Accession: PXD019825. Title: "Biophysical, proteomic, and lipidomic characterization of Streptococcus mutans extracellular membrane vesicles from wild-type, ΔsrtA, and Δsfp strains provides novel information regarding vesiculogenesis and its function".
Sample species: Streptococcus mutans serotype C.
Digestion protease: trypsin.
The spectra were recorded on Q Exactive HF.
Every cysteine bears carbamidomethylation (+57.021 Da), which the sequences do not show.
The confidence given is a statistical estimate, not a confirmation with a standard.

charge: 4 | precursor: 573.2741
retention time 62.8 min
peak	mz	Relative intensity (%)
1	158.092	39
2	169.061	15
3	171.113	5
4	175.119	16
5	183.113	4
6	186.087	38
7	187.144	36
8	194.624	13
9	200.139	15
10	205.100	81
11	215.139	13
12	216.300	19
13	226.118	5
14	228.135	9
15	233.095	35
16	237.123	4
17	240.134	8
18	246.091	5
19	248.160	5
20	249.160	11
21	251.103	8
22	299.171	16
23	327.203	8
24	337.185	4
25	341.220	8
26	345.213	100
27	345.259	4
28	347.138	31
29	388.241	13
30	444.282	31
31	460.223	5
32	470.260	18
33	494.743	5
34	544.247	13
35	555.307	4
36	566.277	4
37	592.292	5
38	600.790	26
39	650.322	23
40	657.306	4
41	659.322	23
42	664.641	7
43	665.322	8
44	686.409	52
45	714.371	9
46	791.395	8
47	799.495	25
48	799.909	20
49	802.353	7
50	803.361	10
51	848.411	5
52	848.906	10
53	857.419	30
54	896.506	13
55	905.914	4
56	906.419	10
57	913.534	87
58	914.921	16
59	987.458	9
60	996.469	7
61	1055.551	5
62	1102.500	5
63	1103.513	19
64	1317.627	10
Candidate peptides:
- NAIYDN[Deamidated]GNKVLSYYGNDGRR (high)
Modified residues: deamidation on N6 | Chemical formula: C98H148N30O34 | Theoretical neutral mass: 2289.0774 Da | Mass error: -4.4 ppm | Bonds covered: 11 of 19 | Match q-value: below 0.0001
What each peak is: 175.119 is y1; 388.241 is y3; 194.624 is y3++; 544.247 is y9++; 600.790 is y10++; 650.322 is y11++; 714.371 is y12++; 799.909 is y14++; 857.419 is y15++; 914.921 is y16++; 996.469 is y17++; 664.641 is y17+++; 186.087 is b2; 299.171 is b3; 657.306 is y6-NH3; 791.395 is y14-NH3++; 848.411 is y15-H2O++; 848.906 is y15-NH3++; 905.914 is y16-H2O++; 906.419 is y16-NH3++; 987.458 is y17-H2O++; 169.061 is b2-NH3; 158.092 is a2